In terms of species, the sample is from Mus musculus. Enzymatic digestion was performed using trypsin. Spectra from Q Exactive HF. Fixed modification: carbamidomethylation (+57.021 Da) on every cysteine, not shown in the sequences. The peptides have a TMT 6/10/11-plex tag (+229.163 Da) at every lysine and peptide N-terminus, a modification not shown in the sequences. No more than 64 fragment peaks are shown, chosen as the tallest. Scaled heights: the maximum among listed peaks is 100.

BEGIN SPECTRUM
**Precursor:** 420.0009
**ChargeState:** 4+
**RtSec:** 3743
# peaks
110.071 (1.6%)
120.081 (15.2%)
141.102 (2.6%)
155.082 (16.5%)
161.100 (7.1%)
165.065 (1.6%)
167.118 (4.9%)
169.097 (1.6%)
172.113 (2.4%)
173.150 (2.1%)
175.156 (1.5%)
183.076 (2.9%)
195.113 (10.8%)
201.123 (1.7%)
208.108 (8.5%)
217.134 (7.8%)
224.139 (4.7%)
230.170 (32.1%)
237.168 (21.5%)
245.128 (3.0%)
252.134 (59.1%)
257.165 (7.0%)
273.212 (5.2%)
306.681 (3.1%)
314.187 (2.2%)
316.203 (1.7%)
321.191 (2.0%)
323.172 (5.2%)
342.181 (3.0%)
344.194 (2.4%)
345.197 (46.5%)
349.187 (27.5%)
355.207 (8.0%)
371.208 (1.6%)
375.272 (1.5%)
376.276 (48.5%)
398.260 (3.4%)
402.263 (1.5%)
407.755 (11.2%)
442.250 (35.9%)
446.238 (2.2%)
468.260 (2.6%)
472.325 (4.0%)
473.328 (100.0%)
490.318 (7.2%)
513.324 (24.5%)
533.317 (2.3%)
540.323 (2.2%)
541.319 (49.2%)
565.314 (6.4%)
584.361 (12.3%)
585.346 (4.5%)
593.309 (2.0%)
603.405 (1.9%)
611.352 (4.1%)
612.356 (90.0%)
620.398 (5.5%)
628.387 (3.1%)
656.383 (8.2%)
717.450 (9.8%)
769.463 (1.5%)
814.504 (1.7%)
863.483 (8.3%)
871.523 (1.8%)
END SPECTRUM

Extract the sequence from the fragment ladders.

Given a precursor m/z of 420.0009 and a charge of 4+, the neutral mass equals 1675.974 Da.

Stepping through the y ions from the C-terminus, beginning from water plus a proton (19.018):
y1 376.276: +357.258 = K(+229.16)
y2 473.328: +97.052 = P
y3 620.398: +147.070 = F
y4 717.450: +97.052 = P
y5 814.504: +97.054 = P
y6 871.523: +57.019 = G
Remaining mass between the last y ion and MH+: 805.46 = a gap that this step does not resolve

Starting from a proton (1.007), the b series reads from the N-terminus:
b1 345.197: +344.190 = D with the terminal +229.16
b2 442.250: +97.053 = P
b3 541.319: +99.069 = V
b4 612.356: +71.037 = A
b? 863.483: +251.127 = a gap that this step does not resolve

From b 612.356, y 871.523 and the neutral mass: 194.11 = tentatively P + P

So far the sequence reads DPVA[194.11]GPPFPK, with masses in place of the unread parts.

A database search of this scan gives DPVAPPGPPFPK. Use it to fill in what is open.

PP accounts for the 194.11 gap (calc. 194.106).
Whole peptide: calculated 1675.970 Da, measured 1675.974.

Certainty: 99%
Labelled peaks:
y1 +K: 376.276
y2 +P: 473.328
y2^2: 237.168
y3 +F: 620.398
y4 +P: 717.450
y5 +P: 814.504
y5^2: 407.755
y6 +G: 871.523
y8^2 +PP: 533.317
b1 +D: 345.197
b2 +P: 442.250
b3 +V: 541.319
b4 +A: 612.356
b7 +PPG: 863.483
a3: 513.324
a4: 584.361
int(AP-CO): 141.102
int(PG): 155.082
int(PP-CO): 167.118
int(AP): 169.097
int(PP): 195.113
int(PF-CO): 217.134
int(PF): 245.128
int(PPG): 252.134
int(APPG): 323.172
int(PPF): 342.181
int(PPGP): 349.187
int(PPGPP): 446.238
int(PPGPPF): 593.309
F immonium: 120.081
cleaved tag: 230.170